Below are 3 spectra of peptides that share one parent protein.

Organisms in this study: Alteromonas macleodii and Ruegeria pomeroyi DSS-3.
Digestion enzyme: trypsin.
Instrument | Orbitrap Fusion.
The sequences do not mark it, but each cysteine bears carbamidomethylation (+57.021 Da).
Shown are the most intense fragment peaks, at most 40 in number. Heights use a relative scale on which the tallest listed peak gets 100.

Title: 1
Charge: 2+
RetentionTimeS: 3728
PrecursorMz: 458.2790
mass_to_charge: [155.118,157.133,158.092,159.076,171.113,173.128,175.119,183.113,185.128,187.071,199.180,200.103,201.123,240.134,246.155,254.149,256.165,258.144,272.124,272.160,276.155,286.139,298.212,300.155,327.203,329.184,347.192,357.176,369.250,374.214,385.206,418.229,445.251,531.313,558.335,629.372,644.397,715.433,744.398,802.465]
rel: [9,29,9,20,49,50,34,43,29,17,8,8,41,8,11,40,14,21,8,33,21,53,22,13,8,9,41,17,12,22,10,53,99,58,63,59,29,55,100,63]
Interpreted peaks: 276.16 = y2 +EK | 347.19 = y3 +A | 418.23 = y4 +A | 531.31 = y5 +L | 644.40 = y6 +I | 715.43 = y7 +A | 802.47 = y8 +S | 201.12 = b2 +LS | 272.16 = b3 +A | 258.14 = y2-H2O | 329.18 = y3-H2O | 183.11 = b2-H2O | 254.15 = b3-H2O | 173.13 = a2 | 157.13 = AI-CO internal | 159.08 = SA internal | 185.13 = AI internal | 256.17 = LAA internal | 272.12 = AAE internal | 298.21 = AIL internal | 369.25 = AILA internal | 385.21 = LAAE internal
Possible peptides:
1. LSAILAAEK (prob. 0.99)
Probable second peptide in the scan: GLDALAQAR [z=2] - 171.11 = b2 | 175.12 = y1 | 246.16 = y2 | 286.14 = b3 | 357.18 = b4 | 374.21 = y3 | 445.25 = y4 | 558.34 = y5 | 629.37 = y6 | 744.40 = y7

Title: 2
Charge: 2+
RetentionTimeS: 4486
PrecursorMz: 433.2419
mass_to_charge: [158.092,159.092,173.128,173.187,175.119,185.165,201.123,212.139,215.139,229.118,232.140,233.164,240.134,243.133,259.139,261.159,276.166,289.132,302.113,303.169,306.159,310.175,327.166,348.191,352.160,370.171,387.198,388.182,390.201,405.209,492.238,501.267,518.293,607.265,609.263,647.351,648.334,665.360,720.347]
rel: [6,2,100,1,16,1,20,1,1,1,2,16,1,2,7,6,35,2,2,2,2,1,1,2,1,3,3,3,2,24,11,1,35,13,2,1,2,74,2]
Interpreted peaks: 175.12 = y1 +R | 276.17 = y2 +T | 405.21 = y3 +E | 518.29 = y4 +L | 665.36 = y5 +F | 201.12 = b2 +SL | 348.19 = b3 +F | 158.09 = y1-NH3 | 259.14 = y2-NH3 | 387.20 = y3-H2O | 388.18 = y3-NH3 | 501.27 = y4-NH3 | 647.35 = y5-H2O | 648.33 = y5-NH3 | 173.13 = a2 | 215.14 = LE-CO internal | 233.16 = LF-CO internal | 243.13 = LE internal | 261.16 = LF internal | 390.20 = FLE internal
Possible peptides:
1. SLFLETR (prob. 0.99)

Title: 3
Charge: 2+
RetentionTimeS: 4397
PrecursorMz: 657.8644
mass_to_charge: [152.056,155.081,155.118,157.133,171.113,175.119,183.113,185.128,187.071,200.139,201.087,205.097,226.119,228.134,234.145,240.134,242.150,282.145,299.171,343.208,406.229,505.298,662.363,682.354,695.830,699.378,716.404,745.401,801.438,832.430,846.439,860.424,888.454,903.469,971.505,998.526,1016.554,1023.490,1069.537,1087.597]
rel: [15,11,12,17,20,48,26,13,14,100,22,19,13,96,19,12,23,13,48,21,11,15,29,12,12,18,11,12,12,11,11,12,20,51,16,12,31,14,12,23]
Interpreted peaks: 406.23 = y4 | 505.30 = y5 +V | 699.38 = y7 +GH | 846.44 = y8 +F | 903.47 = y9 +G | 1016.55 = y10 +L | 1087.60 = y11 +A | 228.13 = b2 +NL | 299.17 = b3 +A | 682.35 = y7-NH3 | 282.15 = b3-NH3 | 200.14 = a2 | 157.13 = LA-CO internal | 171.11 = LG internal | 185.13 = LA internal | 205.10 = GF internal | 242.15 = ALG internal
Possible peptides:
1. NLALGFGHVGTTK (prob. 0.99)

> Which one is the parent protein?
Uncharacterized protein (SPO2723a, V5UYX9, Ruegeria pomeroyi).

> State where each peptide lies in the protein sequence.
SLFLETR (17-23), NLALGFGHVGTTK (86-98), LSAILAAEK (197-205).

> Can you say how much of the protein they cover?
A total of 29 of 221 residues (13%).